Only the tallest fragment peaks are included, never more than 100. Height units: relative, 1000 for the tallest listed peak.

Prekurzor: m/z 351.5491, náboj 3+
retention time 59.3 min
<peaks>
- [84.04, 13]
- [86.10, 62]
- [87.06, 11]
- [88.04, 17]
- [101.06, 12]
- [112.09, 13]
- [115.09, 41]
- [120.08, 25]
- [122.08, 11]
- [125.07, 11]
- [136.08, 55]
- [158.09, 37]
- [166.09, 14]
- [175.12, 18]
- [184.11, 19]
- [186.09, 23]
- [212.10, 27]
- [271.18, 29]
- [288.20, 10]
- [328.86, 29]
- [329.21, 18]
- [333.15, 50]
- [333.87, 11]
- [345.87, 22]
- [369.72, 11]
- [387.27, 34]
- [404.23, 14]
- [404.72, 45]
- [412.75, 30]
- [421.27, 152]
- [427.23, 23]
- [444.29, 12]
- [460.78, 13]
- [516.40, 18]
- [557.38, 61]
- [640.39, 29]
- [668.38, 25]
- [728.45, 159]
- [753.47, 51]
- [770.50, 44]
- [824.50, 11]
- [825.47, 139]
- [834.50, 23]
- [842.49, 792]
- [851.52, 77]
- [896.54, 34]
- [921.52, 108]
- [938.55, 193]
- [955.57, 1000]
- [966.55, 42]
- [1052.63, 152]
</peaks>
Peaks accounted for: y2 = 288.20 | y3 = 387.27 | y5 = 557.38 | y7 = 770.50 | y8(2+) = 421.27 | y9 = 955.57 | b2 = 212.10 | y2-NH3 = 271.18 | y7-NH3 = 753.47 | y8-NH3 = 824.50 | y9-NH3 = 938.55 | a2 = 184.11 | p-NH3(3+) = 345.87 | p = 1052.63 | internal NA-CO = 158.09 | internal NA = 186.09 | imm. L/I = 86.10 | imm. N = 87.06 | imm. R-NH3 = 112.09
Top candidate: PNAGRGLVRL
Confidence: very high
PTMs: none
Elemental formula: C45H81N17O12
Precursor mass error: +0.4 ppm
Matched intensity: 50%
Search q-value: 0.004
Source protein: DNA repair nuclease/redox regulator APEX1 (APEX1, P27695)
Taxon: Homo sapiens
Residues the ladder does not order: G4-R5, G6-L7, R9-L10

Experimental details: Taxon: Homo sapiens. There was no protease digestion in this experiment. Acquisition was done on orbitrap.